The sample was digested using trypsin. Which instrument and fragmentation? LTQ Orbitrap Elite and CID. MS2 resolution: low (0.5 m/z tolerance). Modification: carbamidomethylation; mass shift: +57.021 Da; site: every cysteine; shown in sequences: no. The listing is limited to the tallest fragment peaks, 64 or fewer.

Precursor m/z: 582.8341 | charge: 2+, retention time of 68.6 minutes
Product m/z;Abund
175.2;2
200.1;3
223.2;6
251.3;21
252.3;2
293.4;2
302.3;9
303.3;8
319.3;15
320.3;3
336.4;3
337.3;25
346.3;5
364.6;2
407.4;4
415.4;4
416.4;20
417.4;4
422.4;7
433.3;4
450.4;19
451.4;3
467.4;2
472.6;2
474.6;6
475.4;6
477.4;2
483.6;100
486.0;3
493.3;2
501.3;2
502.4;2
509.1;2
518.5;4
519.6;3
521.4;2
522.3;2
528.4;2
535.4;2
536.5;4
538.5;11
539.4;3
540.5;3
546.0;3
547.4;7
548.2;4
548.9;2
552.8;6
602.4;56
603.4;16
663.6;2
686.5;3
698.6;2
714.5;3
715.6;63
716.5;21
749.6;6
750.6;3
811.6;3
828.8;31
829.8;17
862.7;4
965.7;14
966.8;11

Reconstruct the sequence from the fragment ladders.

The precursor ion (m/z 582.8341, charge 2+) has a neutral mass of 1163.654 Da.

Stepping through the y ions from the C-terminus, beginning from water plus a proton (19.018):
y1 175.2: +156.2 = R
y2 303.3: +128.1 = K/Q
y3 416.4: +113.1 = L/I
y4 602.4: +186.0 = W
y5 715.6: +113.2 = L/I
y6 828.8: +113.2 = L/I
y7 965.7: +136.9 = H
Mass difference, last y ion to MH+: 199.0 = a gap, perhaps A + K/Q

Take a proton (1.007) as the start and read the b series from the N-terminus:
b ion 337.3: +336.3 = an unresolved gap
b ion 450.4: +113.1 = L/I
b ion 749.6: +299.2 = a gap, perhaps L/I + W
b ion 862.7: +113.1 = L/I
Subtracting water and the last b ion from MH+: 284.0 = a gap, perhaps F + H, or H + M(+15.99), or K/Q + R

These steps get as far as [199.0]HLLWL(K/Q)R, leaving the gaps open. Leu and Ile weigh the same, so both are written L.

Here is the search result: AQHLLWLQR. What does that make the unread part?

Gap 199.0 -> AQ (199.096)
Whole peptide: calculated 1163.656 Da, measured 1163.654.

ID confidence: high, 99%
Ion assignments: {"y1": 175.2, "y2": 303.3, "b3-H2O": 319.3, "b3": 337.3, "y3": 416.4, "y3 isotope": 417.4, "a4": 422.4, "b4-NH3": 433.3, "b4": 450.4, "b4 isotope": 451.4, "y7++": 483.6, "y4": 602.4, "y4 isotope": 603.4, "y5-NH3": 698.6, "y5": 715.6, "y5 isotope": 716.5, "b6": 749.6, "b6 isotope": 750.6, "y6-NH3": 811.6, "y6": 828.8, "y6 isotope": 829.8, "b7": 862.7, "y7": 965.7, "y7 isotope": 966.8}